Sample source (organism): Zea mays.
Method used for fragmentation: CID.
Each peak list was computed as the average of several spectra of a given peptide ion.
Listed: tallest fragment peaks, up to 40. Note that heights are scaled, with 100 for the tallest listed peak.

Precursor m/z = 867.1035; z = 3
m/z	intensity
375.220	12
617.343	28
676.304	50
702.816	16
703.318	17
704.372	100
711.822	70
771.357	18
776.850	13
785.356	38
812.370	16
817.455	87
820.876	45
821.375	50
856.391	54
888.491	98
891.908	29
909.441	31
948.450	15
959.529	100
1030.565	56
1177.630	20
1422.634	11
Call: TTDLPHMLPSEEAFAAAISELDIK (prob. 90%)
Formula: C115H183N27O39S
Monoisotopic mass: 2598.2887 Da
Order taken from the database: T1-L8, P9-E12, E20-L21, D22-K24
Ion assignments:
959.529	y9
704.372	y6
888.491	y8
817.455	y7
711.822	b13^2
1030.565	y10
856.391	b16^2
676.304	b12^2
821.375	b15^2 M+1
820.876	b15^2
785.356	b14^2
909.441	b8
891.908	b17^2
617.343	y5
1177.630	y11
703.318	b13-H2O^2 M+1
702.816	b13-H2O^2
948.450	b18^2
375.220	y3
1422.634	b13